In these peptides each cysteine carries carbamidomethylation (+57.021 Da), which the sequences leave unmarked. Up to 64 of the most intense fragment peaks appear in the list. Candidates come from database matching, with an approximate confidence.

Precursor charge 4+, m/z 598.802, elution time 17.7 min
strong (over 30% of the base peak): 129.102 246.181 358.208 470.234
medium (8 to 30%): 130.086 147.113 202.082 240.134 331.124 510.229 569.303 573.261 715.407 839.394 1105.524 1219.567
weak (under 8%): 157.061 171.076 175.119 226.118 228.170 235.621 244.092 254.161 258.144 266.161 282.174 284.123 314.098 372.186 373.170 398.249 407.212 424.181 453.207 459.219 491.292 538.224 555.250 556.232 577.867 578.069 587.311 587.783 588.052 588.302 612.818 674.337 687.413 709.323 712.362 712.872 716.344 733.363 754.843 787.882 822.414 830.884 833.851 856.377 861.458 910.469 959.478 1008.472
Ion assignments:
y(1) +K 147.113
y(2) +V 246.181
y(6) 715.407
y(6)^2 358.208
y(8) +ED 959.478
y(10)^2 +HK 612.818
y(12)^2 +AQ 712.362
y(16)^2 910.469
b(2) +SN 202.082
b(3) +E 331.124
b(4) +K 459.219
b(5) +N 573.261
b(8) +PGE 856.377
b(15)^2 839.394
b(19)^3 716.344
y(1)-H2O 129.102
y(1)-NH3 130.086
y(2)-H2O 228.170
y(7)-NH3^2 407.212
b(3)-NH3 314.098
b(5)-H2O 555.250
b(5)-NH3 556.232
b(7)-H2O 709.323
b(15)-NH3^2 830.884
internal-EK-H2O 240.134
internal-NE 244.092
internal-PR 254.161
internal-EK 258.144
internal-HK 266.161
internal-PGE 284.123
internal-NEK 372.186
internal-KED 373.170
internal-DPRT 470.234
internal-HKED 510.229
internal-PRTDV 569.303
First choice: SNEKNPGELAQHKEDPRTDVK, 99%
Molecular formula: C99H162N32O37; Protein match: Supervillin (SVIL, O95425); Position in protein: 1688-1708; Order taken from the database: S1-N2, P6-E8, A10-Q11, H12-K13, E14-D15, P16-D19

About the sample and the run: This sample is of Homo sapiens origin. Proteolysis was carried out with trypsin. Fragmentation was done with HCD.